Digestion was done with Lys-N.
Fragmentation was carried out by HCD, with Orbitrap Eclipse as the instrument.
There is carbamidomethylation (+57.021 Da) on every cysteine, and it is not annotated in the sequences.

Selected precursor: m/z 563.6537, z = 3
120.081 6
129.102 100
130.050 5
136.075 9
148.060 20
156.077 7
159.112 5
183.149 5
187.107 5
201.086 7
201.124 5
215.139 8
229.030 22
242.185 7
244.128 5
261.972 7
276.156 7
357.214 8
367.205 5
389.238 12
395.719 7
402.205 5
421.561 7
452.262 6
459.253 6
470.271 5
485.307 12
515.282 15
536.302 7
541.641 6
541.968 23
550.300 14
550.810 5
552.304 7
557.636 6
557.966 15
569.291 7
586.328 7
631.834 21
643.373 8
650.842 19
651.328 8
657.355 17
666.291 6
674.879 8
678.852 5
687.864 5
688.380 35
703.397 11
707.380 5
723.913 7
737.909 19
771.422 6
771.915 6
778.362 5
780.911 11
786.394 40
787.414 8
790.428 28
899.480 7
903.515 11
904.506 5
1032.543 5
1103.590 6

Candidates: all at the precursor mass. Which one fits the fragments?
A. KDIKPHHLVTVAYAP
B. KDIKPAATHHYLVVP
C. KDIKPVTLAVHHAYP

Choice B (KDIKPAATHHYLVVP). Matching b and y ions: 4 for A, 8 for B and 3 for C.

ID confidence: confident
Marked peaks: imm Y = 136.075, y2 = 215.139, b2 = 244.128, b3 = 357.214, b4 = 485.307, b10++ = 550.300, b11++ = 631.834, b12++ = 688.380, b13++ = 737.909, y14-H2O++ = 771.915